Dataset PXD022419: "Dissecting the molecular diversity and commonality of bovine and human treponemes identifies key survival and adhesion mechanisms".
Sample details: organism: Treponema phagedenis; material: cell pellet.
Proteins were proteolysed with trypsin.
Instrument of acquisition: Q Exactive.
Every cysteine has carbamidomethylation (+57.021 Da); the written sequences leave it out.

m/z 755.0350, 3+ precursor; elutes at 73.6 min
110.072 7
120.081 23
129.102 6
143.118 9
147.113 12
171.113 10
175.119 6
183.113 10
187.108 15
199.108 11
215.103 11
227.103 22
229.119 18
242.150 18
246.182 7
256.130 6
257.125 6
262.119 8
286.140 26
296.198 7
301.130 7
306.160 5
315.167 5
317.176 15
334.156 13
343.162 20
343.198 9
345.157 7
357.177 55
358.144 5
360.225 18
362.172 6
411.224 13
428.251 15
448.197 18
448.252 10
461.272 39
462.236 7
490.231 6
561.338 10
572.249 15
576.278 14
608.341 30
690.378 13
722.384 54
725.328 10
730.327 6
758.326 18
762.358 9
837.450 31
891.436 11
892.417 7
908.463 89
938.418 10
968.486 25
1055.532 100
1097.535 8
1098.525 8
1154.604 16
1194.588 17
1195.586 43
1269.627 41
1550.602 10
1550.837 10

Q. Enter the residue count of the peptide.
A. Residues: 19.

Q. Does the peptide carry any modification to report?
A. No modification to report.

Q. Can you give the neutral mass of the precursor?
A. (m/z − 1.00728) × 3 = 2262.083 Da.

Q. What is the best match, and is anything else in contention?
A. TFHGEWPTLPEMFEITTAR
How sure: 99%

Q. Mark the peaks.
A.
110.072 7 Imm-H
120.081 23 Imm-F
129.102 6 none
143.118 9 none
147.113 12 none
171.113 10 none
175.119 6 y(1)
183.113 10 none
187.108 15 none
199.108 11 none
215.103 11 none
227.103 22 none
229.119 18 none
242.150 18 none
246.182 7 none
256.130 6 none
257.125 6 none
262.119 8 none
286.140 26 none
296.198 7 none
301.130 7 none
306.160 5 none
315.167 5 none
317.176 15 none
334.156 13 none
343.162 20 none
343.198 9 none
345.157 7 none
357.177 55 none
358.144 5 none
360.225 18 none
362.172 6 none
411.224 13 none
428.251 15 none
448.197 18 none
448.252 10 y(4)
461.272 39 none
462.236 7 none
490.231 6 none
561.338 10 y(5)
572.249 15 b(5)
576.278 14 none
608.341 30 none
690.378 13 y(6)
722.384 54 none
725.328 10 none
730.327 6 a(6)
758.326 18 b(6)
762.358 9 none
837.450 31 y(7)
891.436 11 none
892.417 7 none
908.463 89 none
938.418 10 b(8)-H2O
968.486 25 y(8)
1055.532 100 none
1097.535 8 y(9)
1098.525 8 none
1154.604 16 none
1194.588 17 y(10)
1195.586 43 none
1269.627 41 none
1550.602 10 none
1550.837 10 none
Likely interfering peptide: AGIDVFWNFTNVK (2+, m/z 755.89): y(1) = 147.113; b(3) = 242.150; y(2) = 246.182; b(4) = 357.177; y(3) = 360.225; y(4) = 461.272; y(5) = 608.341; y(6) = 722.384; y(7) = 908.463; y(8) = 1055.532; y(9) = 1154.604; y(10) = 1269.627